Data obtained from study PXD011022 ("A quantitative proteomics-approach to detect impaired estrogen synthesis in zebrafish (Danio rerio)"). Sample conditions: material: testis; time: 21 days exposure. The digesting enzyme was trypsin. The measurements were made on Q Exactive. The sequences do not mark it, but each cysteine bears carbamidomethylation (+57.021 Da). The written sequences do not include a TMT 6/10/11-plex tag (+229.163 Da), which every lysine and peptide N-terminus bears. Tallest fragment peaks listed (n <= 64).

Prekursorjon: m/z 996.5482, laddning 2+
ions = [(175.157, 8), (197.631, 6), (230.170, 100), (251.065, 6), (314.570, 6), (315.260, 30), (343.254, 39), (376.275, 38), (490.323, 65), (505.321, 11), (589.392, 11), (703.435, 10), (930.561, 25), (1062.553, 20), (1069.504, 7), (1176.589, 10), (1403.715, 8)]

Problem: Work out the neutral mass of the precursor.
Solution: Multiplying (m/z − 1.00728) by 2 gives a neutral mass of 1991.082 Da.

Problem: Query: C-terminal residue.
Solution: K = lysine.

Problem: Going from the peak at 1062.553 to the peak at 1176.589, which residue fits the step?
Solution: With a residue mass of 114.043, asparagine (N) matches the gap of 114.036.

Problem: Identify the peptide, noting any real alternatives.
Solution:
1. IFVGGLNPETTEEK (high)

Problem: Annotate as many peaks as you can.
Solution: 230.170 intact tag, 315.260 a_1, 343.254 b_1, 376.275 y_1, 490.323 b_2, 505.321 y_2, 589.392 b_3, 703.435 b_5, 930.561 b_7, 1062.553 y_7, 1176.589 y_8, 1403.715 y_11

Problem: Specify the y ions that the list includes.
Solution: y1, y2, y7, y8 and y11.

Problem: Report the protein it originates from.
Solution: Heterogeneous nuclear ribonucleoprotein A/B (hnrnpabb, Q6NYA1), residues 131 to 144.